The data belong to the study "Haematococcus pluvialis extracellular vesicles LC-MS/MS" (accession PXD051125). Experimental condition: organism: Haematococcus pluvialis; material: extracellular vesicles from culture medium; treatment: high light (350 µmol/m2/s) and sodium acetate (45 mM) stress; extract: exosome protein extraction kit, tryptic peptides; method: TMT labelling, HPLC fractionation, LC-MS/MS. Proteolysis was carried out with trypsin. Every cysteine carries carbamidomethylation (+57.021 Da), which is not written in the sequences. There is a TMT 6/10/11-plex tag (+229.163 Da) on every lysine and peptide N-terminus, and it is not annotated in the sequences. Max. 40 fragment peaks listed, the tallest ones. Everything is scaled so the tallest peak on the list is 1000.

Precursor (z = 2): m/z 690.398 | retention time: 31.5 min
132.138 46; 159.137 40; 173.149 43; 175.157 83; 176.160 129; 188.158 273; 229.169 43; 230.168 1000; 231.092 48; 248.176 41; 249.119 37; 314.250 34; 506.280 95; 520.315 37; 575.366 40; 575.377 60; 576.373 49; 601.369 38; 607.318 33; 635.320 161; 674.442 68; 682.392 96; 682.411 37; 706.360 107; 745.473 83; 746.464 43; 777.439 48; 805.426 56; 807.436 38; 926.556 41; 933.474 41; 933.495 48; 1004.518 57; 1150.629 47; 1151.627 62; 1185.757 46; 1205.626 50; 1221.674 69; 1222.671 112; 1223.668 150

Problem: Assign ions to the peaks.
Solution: 575.366 is y3, 674.442 is y4, 745.473 is y5, 506.280 is b2, 635.320 is b3, 706.360 is b4, 805.426 is b5, 933.495 is b6, 1004.518 is b7, 607.318 is a3, 230.168 is cleaved tag

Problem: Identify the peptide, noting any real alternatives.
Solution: {"FEEAVQAK": 0.99}